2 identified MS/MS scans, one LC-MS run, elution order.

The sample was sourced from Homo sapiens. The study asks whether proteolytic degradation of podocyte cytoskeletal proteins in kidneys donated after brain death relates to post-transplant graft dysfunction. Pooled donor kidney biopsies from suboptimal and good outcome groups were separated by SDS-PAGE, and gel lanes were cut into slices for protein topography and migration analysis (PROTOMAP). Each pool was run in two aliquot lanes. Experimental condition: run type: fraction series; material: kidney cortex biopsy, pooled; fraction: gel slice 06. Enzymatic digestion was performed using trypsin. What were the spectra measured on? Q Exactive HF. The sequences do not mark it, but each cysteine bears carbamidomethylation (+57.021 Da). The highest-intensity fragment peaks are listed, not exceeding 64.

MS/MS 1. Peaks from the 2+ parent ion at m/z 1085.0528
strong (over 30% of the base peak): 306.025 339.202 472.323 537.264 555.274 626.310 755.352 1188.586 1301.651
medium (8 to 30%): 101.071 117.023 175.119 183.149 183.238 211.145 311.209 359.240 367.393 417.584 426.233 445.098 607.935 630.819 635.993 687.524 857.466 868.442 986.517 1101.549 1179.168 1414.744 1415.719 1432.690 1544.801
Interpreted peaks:
y1 +R 175.119
y3 +AL 359.240
y4 +L 472.323
y9 986.517
y10 +D 1101.549
y11 +S 1188.586
y12 +I 1301.651
y13 +L 1414.744
b2 +[Delta:H(2)C(2)]-IA 211.145
b3 +Q 339.202
b4 +S 426.233
b5 +E 555.274
b6 +A 626.310
b7 +E 755.352
b8 +L 868.442
b5-H2O 537.264
a2 183.149
a3 311.209
Imm-Q 101.071
Best hit: [Delta:H(2)C(2)]-IAQSEAELISDEAQADLALR (good, 90%)
Calculated monoisotopic mass: 2168.0961 Da
Error: -2.3 ppm
Taxon: Homo sapiens

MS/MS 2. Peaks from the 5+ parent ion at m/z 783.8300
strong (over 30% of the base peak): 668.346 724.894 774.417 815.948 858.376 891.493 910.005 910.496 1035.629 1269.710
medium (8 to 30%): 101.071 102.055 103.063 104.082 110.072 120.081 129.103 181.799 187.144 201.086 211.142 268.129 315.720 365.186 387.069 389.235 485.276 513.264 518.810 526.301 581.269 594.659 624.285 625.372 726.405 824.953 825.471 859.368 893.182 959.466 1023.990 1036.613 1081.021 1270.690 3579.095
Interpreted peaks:
y3 +LEK 389.235
y4 +H 526.301
y5 +V 625.372
y6 +T 726.405
y7 +V 825.471
y9 +PL 1035.629
y11 +SF 1269.710
y16²⁺ 891.493
y16³⁺ 594.659
b12²⁺ 668.346
b13²⁺ +I 724.894
b14²⁺ +V 774.417
b15²⁺ +T 824.953
b17²⁺ +LG 910.005
y1-H2O 129.103
b15-H2O²⁺ 815.948
internal-EA 201.086
internal-PL 211.142
internal-PSTNI 513.264
Imm-Q 101.071
Imm-E 102.055
Imm-H 110.072
Imm-F 120.081
Best hit: GEIETVKQLHEAIVTLGLAEPSTNISFPLVTVHLEK at M+2 (good, 90%)
Calculated monoisotopic mass: 3912.1248 Da
Taxon: Homo sapiens